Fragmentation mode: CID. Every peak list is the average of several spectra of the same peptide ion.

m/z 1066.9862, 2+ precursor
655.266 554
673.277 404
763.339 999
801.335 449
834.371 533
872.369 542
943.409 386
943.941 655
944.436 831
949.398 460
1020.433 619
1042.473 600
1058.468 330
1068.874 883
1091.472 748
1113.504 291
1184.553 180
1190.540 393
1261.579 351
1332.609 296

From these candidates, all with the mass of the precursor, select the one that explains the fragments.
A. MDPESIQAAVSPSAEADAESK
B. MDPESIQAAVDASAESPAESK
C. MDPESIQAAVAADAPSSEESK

Choice C, MDPESIQAAVAADAPSSEESK. Count of matched b and y ions: 10 for A, 10 for B and 16 for C.

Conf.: 99%
Peak annotations: b(6)-H2O (655.266); b(6) (673.277); y(7) (763.339); b(7) (801.335); y(8) (834.371); b(8) (872.369); b(9) (943.409); y(19)^2 (943.941); y(19)^2 isotope (944.436); y(9) (949.398); y(10) (1020.433); b(10) (1042.473); p-NH3^2 (1058.468); y(11) (1091.472); b(11) (1113.504); b(12) (1184.553); y(12) (1190.540); y(13) (1261.579); y(14) (1332.609)